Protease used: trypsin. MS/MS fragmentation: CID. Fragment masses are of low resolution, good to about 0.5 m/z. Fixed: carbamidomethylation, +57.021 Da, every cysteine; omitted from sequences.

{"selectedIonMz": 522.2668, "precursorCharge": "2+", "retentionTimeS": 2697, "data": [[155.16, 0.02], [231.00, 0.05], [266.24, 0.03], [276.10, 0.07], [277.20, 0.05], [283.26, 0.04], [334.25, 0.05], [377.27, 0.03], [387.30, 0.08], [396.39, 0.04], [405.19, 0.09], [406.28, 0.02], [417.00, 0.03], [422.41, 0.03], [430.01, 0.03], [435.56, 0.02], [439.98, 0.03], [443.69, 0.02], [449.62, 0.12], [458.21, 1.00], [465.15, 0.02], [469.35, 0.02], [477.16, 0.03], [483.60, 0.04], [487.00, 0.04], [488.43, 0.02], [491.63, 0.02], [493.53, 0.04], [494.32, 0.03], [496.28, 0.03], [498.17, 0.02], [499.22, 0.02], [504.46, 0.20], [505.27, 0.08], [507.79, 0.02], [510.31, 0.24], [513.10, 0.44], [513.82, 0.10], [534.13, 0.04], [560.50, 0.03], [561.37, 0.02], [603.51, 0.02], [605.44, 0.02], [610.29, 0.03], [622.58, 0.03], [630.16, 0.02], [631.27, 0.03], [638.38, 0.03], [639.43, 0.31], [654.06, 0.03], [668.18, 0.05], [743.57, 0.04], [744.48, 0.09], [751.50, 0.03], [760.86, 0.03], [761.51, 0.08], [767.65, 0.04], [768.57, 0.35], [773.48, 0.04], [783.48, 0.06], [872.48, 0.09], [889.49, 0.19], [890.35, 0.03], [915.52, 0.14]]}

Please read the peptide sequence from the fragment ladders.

Precursor m/z = 522.2668, charge = 2+, neutral mass = 1042.519 Da.

y series, C-terminal end first, starting from the mass of water plus a proton (19.018):
y? 155.16: +136.14 = residues left unassigned
y? 283.26: +128.10 = K/Q
y? 396.39: +113.13 = L/I
y? 510.31: +113.92 = N
y? 639.43: +129.12 = E
y? 768.57: +129.14 = E
y? 915.52: +146.95 = F
Last y ion to MH+: 128.01 = a gap that may be K/Q, or A + G (this step gives no order)

b series from the N-terminal end, starting value H+ (1.007):
b? 276.10: +275.09 = a gap that may be C(+57.02) + D, or F + K/Q, or K/Q + M(+15.99) (this step gives no order)
b? 405.19: +129.09 = E
b? 761.51: +356.32 = residues left unassigned
b? 889.49: +127.98 = K/Q
(MH+ - H2O) less the final b ion: 136.03 = residues left unassigned

Putting the steps together: {128.01}FEENL(K/Q){136.14}. This is not a full sequence. Leu and Ile weigh the same, so both are written L.

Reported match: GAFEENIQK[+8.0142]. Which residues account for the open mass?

GA weighs 128.059, for the gap of 128.01.
K[+8.0142] weighs 136.109, for the gap of 136.14.
Peptide mass: 1042.517 Da (calculated).

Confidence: confident, 99%
Fragment assignments:
* 458.21 = y7++
* 513.10 = parent-H2O++
* 768.57 = y6
* 639.43 = y5
* 510.31 = y4
* 889.49 = b8
* 915.52 = y7
* 744.48 = b7-NH3
* 405.19 = b4
* 872.48 = b8-NH3
* 387.30 = b4-H2O
* 761.51 = b7
* 276.10 = b3
* 283.26 = y2
* 396.39 = y3
* 890.35 = b8 iso1
* 266.24 = y2-NH3
* 751.50 = y6-NH3
* 631.27 = b6-NH3
* 406.28 = b4 iso1
* 155.16 = y1